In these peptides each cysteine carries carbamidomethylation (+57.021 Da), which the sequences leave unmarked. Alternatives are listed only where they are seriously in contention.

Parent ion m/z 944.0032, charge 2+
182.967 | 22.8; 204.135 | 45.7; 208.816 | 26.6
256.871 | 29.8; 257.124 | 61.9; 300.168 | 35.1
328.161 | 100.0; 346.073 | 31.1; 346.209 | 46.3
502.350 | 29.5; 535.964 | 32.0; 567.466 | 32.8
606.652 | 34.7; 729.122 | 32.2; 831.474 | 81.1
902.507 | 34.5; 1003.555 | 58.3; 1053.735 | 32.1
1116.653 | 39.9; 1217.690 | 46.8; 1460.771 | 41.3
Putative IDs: {"AANAVNETLTAGPFALAAGK": "99%"}
PTMs: none
Molecular formula: C83H135N23O27
Calculated monoisotopic mass: 1885.9898 Da
Bond coverage: 9 of 19
Protein: Conserved repeat domain protein (Fjoh_2687, A5FGF2)
Residues: 888-907
Organism: Flavobacterium johnsoniae
Observed mass: 1885.992 Da
Specificity: one end was not made by the enzyme
Ion assignments:
182.967 | 22.8 (unknown); 204.135 | 45.7 (y2); 208.816 | 26.6 (unknown)
256.871 | 29.8 (unknown); 257.124 | 61.9 (b3); 300.168 | 35.1 (a4)
328.161 | 100.0 (b4); 346.073 | 31.1 (unknown); 346.209 | 46.3 (y4)
502.350 | 29.5 (unknown); 535.964 | 32.0 (unknown); 567.466 | 32.8 (unknown)
606.652 | 34.7 (unknown); 729.122 | 32.2 (unknown); 831.474 | 81.1 (y9)
902.507 | 34.5 (y10); 1003.555 | 58.3 (y11); 1053.735 | 32.1 (unknown)
1116.653 | 39.9 (unknown); 1217.690 | 46.8 (y13); 1460.771 | 41.3 (y15)

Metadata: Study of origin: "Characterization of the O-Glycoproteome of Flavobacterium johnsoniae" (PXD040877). The biological material was derived from Flavobacterium johnsoniae UW101. Sample details: strain: UW101; extract: SDS-PAGE gel bands, trypsin digest. Digested with trypsin. The instrument in this experiment was Orbitrap Fusion Lumos.